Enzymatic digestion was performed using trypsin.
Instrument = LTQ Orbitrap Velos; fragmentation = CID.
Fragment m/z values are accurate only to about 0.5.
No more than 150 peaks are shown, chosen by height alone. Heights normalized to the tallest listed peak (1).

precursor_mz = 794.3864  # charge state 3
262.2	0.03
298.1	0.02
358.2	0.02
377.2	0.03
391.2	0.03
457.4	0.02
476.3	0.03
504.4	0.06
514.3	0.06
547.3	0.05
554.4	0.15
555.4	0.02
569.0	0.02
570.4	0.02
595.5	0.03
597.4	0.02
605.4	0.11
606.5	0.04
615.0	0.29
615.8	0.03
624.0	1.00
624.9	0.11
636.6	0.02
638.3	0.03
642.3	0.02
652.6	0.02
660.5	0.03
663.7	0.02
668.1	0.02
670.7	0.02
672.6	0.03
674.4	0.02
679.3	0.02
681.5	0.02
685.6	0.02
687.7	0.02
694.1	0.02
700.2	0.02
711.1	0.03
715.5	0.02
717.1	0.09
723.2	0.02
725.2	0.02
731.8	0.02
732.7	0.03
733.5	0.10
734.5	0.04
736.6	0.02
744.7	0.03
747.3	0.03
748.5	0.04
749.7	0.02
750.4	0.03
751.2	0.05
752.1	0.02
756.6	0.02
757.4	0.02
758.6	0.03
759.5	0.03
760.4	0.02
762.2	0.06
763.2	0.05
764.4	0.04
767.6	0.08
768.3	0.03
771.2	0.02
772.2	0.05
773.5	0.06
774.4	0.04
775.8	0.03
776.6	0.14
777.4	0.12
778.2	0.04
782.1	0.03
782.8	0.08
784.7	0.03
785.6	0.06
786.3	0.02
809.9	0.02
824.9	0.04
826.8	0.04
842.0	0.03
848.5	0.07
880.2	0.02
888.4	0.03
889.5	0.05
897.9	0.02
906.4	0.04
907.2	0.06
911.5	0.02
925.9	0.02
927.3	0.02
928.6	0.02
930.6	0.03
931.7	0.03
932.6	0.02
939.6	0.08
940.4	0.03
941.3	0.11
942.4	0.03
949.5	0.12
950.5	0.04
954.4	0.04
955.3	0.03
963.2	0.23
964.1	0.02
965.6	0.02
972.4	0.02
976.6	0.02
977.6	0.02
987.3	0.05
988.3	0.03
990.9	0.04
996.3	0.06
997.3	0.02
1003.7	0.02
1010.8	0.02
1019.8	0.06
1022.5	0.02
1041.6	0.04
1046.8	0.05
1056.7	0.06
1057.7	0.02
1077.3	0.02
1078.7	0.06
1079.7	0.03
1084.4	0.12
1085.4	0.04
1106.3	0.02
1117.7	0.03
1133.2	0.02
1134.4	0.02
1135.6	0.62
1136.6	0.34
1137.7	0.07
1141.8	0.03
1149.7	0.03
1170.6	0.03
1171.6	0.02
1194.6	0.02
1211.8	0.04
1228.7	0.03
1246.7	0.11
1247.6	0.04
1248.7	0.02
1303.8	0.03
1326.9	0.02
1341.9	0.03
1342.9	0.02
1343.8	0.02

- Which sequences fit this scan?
  VDEIIEEHGLPAETDQTITDR
Certainty: firm, 99%

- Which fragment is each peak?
  y3: 391.2
y4: 504.4
b5: 570.4
y5: 605.4
y5 M+1: 606.5
y11-18^2+: 615.0
y11^2+: 624.0
b13^2+: 717.1
y6: 733.5
y6 M+1: 734.5
b14^2+: 767.6
y15^2+: 842.0
y7: 848.5
y16^2+: 906.4
y8: 949.5
y8 M+1: 950.5
y17^2+: 963.2
b9: 1022.5
y19^2+: 1084.4
b10: 1135.6
b10 M+1: 1136.6
y11: 1246.7
y11 M+1: 1247.6
b12: 1303.8

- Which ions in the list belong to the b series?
  b5, b9, b10, b12, b13 and b14.

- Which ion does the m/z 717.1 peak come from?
  The peak at m/z 717.1 is b13^2+: the first 13 residues (VDEIIEEHGLPAE), charge 2+.

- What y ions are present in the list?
  y3, y4, y5, y6, y7, y8, y11, y15, y16, y17 and y19.

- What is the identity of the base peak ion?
  At m/z 624.0: y11^2+, corresponding to the last 11 residues (PAETDQTITDR), charge 2+.